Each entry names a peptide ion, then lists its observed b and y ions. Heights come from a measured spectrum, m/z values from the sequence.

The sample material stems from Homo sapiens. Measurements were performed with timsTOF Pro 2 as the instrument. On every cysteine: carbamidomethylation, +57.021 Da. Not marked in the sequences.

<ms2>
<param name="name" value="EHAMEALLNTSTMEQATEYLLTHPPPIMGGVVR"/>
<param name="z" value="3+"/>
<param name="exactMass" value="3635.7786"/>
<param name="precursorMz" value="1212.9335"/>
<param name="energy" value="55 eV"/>
<m_z>338.146 469.186 580.324 598.229 669.266 687.390 782.350 895.434 925.529 1009.477 1022.582 1159.641 1239.580 1264.138 1308.109</m_z>
<RelativeIntensity>411 500 1000 794 973 822 808 609 726 609 363 343 767 568 521</RelativeIntensity>
<assignment>"b3" "b4" "y11 2+" "b5" "b6" "y13 2+" "b7" "b8" "y9" "b9" "y10" "y11" "b22 2+" "y23 2+" "b23 2+"</assignment>
</ms2>

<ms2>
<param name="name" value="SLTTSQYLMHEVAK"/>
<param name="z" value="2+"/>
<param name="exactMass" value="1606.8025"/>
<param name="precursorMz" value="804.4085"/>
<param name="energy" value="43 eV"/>
<m_z>201.123 218.150 302.171 317.218 403.219 446.261 490.251 583.320 618.309 714.360 827.444 894.457 990.508 1025.497 1118.566 1162.556 1205.598 1291.599 1306.646 1390.667 1407.694 1461.704</m_z>
<RelativeIntensity>678 225 163 344 344 1000 384 967 130 960 290 134 529 207 112 264 257 203 275 221 185 163</RelativeIntensity>
<assignment>"b2" "y2" "b3" "y3" "b4" "y4" "b5" "y5" "b6" "y6" "y7" "b8" "y8" "b9" "y9" "b10" "y10" "b11" "y11" "b12" "y12" "b13"</assignment>
</ms2>

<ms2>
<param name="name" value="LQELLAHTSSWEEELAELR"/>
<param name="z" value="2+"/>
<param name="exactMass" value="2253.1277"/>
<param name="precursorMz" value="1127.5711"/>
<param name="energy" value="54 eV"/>
<m_z>371.193 417.246 488.283 597.361 601.367 730.409 805.457 1348.638 1449.686</m_z>
<RelativeIntensity>976 1000 927 593 553 610 756 390 561</RelativeIntensity>
<assignment>"b3" "y3" "y4" "b5" "y5" "y6" "b7" "y11" "y12"</assignment>
</ms2>

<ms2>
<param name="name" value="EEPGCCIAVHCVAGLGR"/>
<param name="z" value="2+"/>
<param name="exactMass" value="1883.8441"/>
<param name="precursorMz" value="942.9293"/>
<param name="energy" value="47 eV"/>
<m_z>402.246 473.283 572.352 732.382 733.228 869.441 917.349 968.509 1016.418 1039.547 1153.476</m_z>
<RelativeIntensity>502 215 800 523 364 631 241 205 261 328 1000</RelativeIntensity>
<assignment>"y4" "y5" "y6" "y7" "b6" "y8" "b8" "y9" "b9" "y10" "b10"</assignment>
</ms2>

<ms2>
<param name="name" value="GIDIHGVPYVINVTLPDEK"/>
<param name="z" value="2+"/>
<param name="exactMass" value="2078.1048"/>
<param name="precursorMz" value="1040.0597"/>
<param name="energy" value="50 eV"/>
<m_z>276.155 286.140 391.182 488.235 536.283 593.304 601.319 692.373 702.367 801.435 915.478 952.489 1028.562 1051.557 1127.631 1164.641 1278.684 1387.747 1486.815 1591.884</m_z>
<RelativeIntensity>736 575 255 1000 579 923 255 868 579 119 38 277 221 157 332 553 38 102 221 315</RelativeIntensity>
<assignment>"y2" "b3" "y3" "y4" "b5" "b6" "y5" "b7" "y6" "y7" "y8" "b9" "y9" "b10" "y10" "b11" "b12" "y12" "y13" "b15"</assignment>
</ms2>

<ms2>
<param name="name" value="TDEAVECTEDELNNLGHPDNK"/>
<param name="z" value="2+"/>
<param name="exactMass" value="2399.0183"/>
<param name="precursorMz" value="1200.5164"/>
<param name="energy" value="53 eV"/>
<m_z>417.162 473.235 645.273 667.316 894.443 1150.421</m_z>
<RelativeIntensity>376 1000 704 815 586 161</RelativeIntensity>
<assignment>"b4" "y4" "b6" "y6" "y8" "b10"</assignment>
</ms2>

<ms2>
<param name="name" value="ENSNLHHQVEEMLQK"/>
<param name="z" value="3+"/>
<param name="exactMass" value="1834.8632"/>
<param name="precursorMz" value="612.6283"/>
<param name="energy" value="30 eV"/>
<m_z>445.168 480.718 519.296 639.817 659.295 695.311 696.359 724.815 753.380 777.381 796.896 1004.508</m_z>
<RelativeIntensity>1000 671 198 778 988 743 838 431 54 623 611 635</RelativeIntensity>
<assignment>"b4" "b8 2+" "y4" "y10 2+" "b11 2+" "b6" "y11 2+" "b12 2+" "y12 2+" "y6" "y13 2+" "y8"</assignment>
</ms2>

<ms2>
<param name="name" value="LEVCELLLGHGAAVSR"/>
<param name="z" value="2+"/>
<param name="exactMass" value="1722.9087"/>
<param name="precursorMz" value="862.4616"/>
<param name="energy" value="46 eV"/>
<m_z>243.134 342.202 432.257 502.233 560.315 631.276 697.374 744.360 754.395 857.444 867.480 970.528 980.564 1093.648 1164.608 1222.690 1382.721 1462.772</m_z>
<RelativeIntensity>611 502 597 526 981 863 393 483 1000 375 588 611 488 322 346 261 479 43</RelativeIntensity>
<assignment>"b2" "b3" "y4" "b4" "y6" "b5" "y7" "b6" "y8" "b7" "y9" "b8" "y10" "y11" "b10" "y12" "y13" "b14"</assignment>
</ms2>